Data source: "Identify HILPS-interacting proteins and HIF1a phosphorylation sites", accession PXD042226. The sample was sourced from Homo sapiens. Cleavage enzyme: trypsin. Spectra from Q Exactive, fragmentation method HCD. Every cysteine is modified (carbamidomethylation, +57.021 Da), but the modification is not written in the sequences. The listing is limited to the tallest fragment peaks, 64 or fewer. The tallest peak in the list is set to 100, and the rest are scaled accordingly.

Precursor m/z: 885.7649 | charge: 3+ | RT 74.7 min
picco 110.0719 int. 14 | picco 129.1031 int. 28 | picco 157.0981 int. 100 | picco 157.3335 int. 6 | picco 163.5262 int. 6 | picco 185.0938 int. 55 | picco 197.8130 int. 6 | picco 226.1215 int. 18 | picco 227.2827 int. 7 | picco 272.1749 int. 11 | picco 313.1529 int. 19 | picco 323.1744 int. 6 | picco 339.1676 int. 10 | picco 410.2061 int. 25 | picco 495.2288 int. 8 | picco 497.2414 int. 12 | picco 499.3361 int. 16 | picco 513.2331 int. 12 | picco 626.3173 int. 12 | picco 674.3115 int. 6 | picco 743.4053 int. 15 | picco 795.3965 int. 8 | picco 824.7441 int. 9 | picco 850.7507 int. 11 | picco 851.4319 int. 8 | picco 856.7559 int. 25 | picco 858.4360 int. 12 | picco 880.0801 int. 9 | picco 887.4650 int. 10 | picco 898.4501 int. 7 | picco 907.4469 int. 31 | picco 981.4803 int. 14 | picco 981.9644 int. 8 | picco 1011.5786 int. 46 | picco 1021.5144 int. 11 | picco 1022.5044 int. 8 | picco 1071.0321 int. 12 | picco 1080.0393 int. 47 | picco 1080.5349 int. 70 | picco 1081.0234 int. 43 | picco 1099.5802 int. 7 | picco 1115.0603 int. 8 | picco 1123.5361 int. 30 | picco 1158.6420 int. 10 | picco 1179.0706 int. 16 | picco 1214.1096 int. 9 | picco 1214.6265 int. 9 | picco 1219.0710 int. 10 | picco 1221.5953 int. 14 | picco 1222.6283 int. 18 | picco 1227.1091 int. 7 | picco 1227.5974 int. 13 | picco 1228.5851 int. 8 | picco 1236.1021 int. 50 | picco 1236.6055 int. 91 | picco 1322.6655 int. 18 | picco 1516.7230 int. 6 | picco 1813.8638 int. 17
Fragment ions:
272.1749  y2 +PR
499.3361  y4 +KV
743.4053  y6 +ED
858.4360  y7 +D
1021.5144  y8 +Y
1221.5953  y10 +SL
1322.6655  y11 +T
1516.7230  y13 +GH
1813.8638  y16 +PEA
907.4469  y16^2
1080.0393  y19^2 +PTF
1123.5361  y20^2 +S
1236.1021  y22^2 +PQ
856.7559  y23^3 +P
185.0938  b2 +SP
410.2061  b4 +PQ
497.2414  b5 +S
898.4501  y16-18^2
1022.5044  y18-18^2
1071.0321  y19-18^2
1179.0706  y21-17^2
1227.1091  y22-18^2
1227.5974  y22-17^2
157.0981  a2
880.0801  parent-17^3
226.1215  int. PQ
313.1529  int. PQS
323.1744  int. PPQ
110.0719  imm. H
1080.5349  y19^2 iso1
1236.6055  y22^2 iso1
Top hit: SPPQSPTFPEAGHTSLYDEDKVPR
Conf.: confident
Mods: none
Precursor mass error: +4.4 ppm
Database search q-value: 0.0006
Neutral mass: 2654.273 Da
Order not fixed by the main ion series: P3-Q4, P6-F8, P9-A11, G12-H13, S15-L16, E19-D20, K21-V22, P23-R24